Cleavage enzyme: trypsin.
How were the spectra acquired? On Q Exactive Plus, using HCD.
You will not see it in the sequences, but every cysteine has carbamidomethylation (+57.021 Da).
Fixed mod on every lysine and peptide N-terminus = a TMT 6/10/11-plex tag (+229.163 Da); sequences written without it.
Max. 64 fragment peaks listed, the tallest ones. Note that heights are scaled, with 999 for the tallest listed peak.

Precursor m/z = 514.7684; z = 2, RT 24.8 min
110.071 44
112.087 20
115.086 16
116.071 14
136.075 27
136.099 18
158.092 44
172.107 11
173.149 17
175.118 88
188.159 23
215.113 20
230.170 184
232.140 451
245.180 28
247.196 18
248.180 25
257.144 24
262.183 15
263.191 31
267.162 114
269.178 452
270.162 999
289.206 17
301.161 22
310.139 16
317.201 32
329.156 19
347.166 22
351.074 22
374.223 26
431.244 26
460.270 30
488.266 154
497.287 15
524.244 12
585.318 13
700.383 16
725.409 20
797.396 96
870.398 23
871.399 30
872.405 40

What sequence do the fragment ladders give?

Precursor m/z = 514.7684, charge = 2+, neutral mass = 1027.522 Da.

Series: y; read from: C-terminus; start: water plus a proton (19.018):
y1 175.118: +156.100 = R
y2 232.140: +57.022 = G
y3 347.166: +115.026 = a mass that would fit D
Remainder from the last y ion to MH+: 681.36 = a gap that this step does not resolve

b ladder, read from the N-terminal end, beginning with a proton (1.007):
b1 317.201: +316.194 = S with the terminal +229.16
b2 374.223: +57.022 = G
b3 431.244: +57.021 = G
b4 488.266: +57.022 = G
b5 585.318: +97.052 = P
b7 797.396: +212.078 = a gap consistent with D + P
Taking water and the last b ion from MH+ leaves 213.12 = a gap consistent with G + R, or N + V

Across the two ladders, b 585.318 to the complement of y 347.166: 97.05 = P

Combined: SGGGPP[115.026 Da]GR. These steps give only the mass of each gap.

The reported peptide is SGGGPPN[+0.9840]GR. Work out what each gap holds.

115.026: N[+0.9840], 115.027 by calculation
Its calculated mass is 1027.525 Da, and the precursor gives 1027.522.

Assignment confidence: secure
Fragment matches:
y2	232.140
whole tag	230.170
b4	488.266
b7	797.396
y1	175.118
y1-NH3	158.092
b1	317.201
a4	460.270
b3	431.244
b2	374.223
y3	347.166
y2-NH3	215.113
immonium R-NH3	112.087
y3-H2O	329.156
a1	289.206
internal PPN[+0.9840]	310.139
b5	585.318
y5-NH3	524.244